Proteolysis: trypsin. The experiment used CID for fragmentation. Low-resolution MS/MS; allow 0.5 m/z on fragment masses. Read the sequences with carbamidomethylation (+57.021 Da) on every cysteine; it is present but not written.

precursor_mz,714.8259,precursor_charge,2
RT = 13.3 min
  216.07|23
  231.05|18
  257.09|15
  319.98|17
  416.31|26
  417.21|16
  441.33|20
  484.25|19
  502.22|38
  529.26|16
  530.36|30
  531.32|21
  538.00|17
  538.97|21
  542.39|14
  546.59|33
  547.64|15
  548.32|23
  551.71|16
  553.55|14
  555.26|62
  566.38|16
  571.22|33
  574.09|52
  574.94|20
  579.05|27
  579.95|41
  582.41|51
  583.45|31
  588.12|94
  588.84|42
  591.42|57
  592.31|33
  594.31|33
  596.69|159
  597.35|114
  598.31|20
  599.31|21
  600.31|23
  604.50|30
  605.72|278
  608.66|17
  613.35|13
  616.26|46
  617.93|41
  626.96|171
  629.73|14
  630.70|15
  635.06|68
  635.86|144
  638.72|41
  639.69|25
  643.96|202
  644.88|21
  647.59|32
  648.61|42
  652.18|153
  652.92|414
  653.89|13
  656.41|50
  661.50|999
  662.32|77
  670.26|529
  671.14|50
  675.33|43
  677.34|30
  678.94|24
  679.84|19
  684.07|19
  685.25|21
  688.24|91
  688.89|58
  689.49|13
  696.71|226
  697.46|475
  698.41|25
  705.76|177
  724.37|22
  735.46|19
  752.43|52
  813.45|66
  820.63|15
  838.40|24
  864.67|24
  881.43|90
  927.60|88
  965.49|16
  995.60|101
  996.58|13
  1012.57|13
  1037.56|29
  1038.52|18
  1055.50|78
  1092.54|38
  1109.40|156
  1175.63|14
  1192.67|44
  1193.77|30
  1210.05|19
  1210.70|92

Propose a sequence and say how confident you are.
SASQQNK[Label:13C(6)15N(2)]ENNTEA (confidence 99%)

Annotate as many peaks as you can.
{"416.31": "y4-H2O", "502.22": "b5", "530.36": "y5-H2O", "548.32": "y5", "599.31": "b6-NH3", "616.26": "b6", "626.96": "y11-H2O 2+", "635.86": "y11 2+", "661.50": "b12-H2O 2+", "670.26": "b12 2+", "677.34": "y6", "705.76": "precursor-H2O 2+", "752.43": "b7", "813.45": "y7", "881.43": "b8", "927.60": "y8", "995.60": "b9", "996.58": "b9 iso1", "1037.56": "y9-H2O", "1055.50": "y9", "1092.54": "b10-NH3", "1109.40": "b10", "1192.67": "b11-H2O", "1193.77": "b11-H2O iso1", "1210.70": "b11"}

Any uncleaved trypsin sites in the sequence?
None were missed.

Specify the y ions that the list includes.
y5, y6, y7, y8, y9 and y11.

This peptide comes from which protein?
Uncharacterized protein (NWMN_0651, A0A0H3K7G8), residues 215 to 227.